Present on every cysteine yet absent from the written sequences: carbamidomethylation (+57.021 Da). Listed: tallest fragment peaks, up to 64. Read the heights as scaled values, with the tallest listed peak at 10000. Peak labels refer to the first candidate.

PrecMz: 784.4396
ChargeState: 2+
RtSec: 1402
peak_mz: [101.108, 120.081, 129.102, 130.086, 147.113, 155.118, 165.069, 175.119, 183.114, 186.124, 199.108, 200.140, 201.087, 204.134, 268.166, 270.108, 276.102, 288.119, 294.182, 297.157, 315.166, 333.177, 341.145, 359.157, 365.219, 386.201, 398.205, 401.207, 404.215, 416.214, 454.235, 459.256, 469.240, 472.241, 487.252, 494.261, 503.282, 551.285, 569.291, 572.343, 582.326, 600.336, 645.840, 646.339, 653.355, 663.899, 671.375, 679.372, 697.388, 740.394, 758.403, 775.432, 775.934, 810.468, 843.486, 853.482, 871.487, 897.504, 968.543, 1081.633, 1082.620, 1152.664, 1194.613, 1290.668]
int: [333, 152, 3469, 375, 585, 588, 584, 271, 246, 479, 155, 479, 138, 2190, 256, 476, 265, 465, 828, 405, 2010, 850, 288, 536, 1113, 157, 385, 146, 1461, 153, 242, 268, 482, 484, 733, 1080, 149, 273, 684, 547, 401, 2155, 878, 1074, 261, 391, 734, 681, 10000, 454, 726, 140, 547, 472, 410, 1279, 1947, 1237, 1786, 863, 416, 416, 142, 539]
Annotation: a1+ at 101.108, y1-H2O+ at 129.102, y1-NH3+ at 130.086, y1+ at 147.113, b2-NH3+ at 183.114, y2-H2O+ at 186.124, b2+ at 200.140, internal AE at 201.087, y2+ at 204.134, internal PVA at 268.166, internal ADT-H2O at 270.108, internal ADT at 288.119, internal PPV at 294.182, b3-H2O+ at 297.157, b3+ at 315.166, y3+ at 333.177, internal ADTA at 359.157, internal PPVA at 365.219, y4-H2O+ at 386.201, b4-H2O+ at 398.205, y4+ at 404.215, b4+ at 416.214, a5+ at 459.256, b5-H2O+ at 469.240, b5+ at 487.252, internal PPVAE at 494.261, y5+ at 503.282, internal PPVAEG at 551.285, a6+ at 572.343, b6-H2O+ at 582.326, b6+ at 600.336, b7+ at 671.375, y7-H2O+ at 679.372, y7+ at 697.388, b8-H2O+ at 740.394, b8+ at 758.403, precursor-H2O++ at 775.432, y8+ at 810.468, b9-H2O+ at 853.482, b9+ at 871.487, y9+ at 897.504, b10+ at 968.543, y11+ at 1081.633, y12+ at 1152.664
Interpretation: KADTALASIPPVAEGK (almost certain)
Molecular formula: C69H118N18O23
Calculated monoisotopic mass: 1566.8617 Da
Precursor error: +1.9 ppm
Share of listed intensity explained: 84%
Cleavages seen: 14 of 15
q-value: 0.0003
From protein: OTU domain-containing protein 4 (OTUD4, Q01804)
Organism: Homo sapiens
Observed mass: 1566.865 Da
Stretches of unproven order: K1-A2

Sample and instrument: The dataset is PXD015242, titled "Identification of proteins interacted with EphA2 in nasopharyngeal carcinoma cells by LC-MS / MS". Sample from Homo sapiens. Conditions of this sample: strain: 5-8F nasopharyngeal carcinoma cell line; material: cell lysate; health: nasopharyngeal carcinoma; extract: anti-EphA2 co-immunoprecipitate, SDS-PAGE in-gel tryptic digest. The digesting enzyme was trypsin. Spectra from Q Exactive, fragmentation method HCD.